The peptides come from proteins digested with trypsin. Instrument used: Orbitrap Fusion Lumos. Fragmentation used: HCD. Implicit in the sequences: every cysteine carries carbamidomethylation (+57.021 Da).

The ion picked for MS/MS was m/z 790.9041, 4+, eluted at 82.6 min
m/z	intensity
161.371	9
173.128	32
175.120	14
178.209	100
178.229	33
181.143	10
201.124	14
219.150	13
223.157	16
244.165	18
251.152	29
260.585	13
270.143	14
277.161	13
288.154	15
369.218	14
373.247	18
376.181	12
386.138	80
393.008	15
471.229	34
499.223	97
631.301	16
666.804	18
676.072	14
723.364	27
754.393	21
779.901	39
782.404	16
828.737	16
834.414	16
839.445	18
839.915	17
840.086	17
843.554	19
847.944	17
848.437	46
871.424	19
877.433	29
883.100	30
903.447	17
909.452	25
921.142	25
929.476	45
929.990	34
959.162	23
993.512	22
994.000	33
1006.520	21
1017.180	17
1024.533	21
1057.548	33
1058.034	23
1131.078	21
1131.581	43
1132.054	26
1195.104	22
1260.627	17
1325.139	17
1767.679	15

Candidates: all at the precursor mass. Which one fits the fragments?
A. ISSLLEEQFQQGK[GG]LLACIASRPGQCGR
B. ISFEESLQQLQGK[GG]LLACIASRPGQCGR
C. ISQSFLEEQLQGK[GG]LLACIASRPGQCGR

Best fit: A

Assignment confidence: 0.99
Peak identities: 175.12 = y1, 631.30 = y11++, 666.80 = y12++, 723.36 = y13++, 779.90 = y14++, 929.48 = y16++, 993.51 = y17++, 1057.55 = y18++, 1131.08 = y19++, 754.39 = y19+++, 1195.10 = y20++, 840.09 = y21+++, 883.10 = y22+++, 201.12 = b2, 288.15 = b3, 270.14 = b3-H2O, 173.13 = a2, 1131.58 = y19++ M+1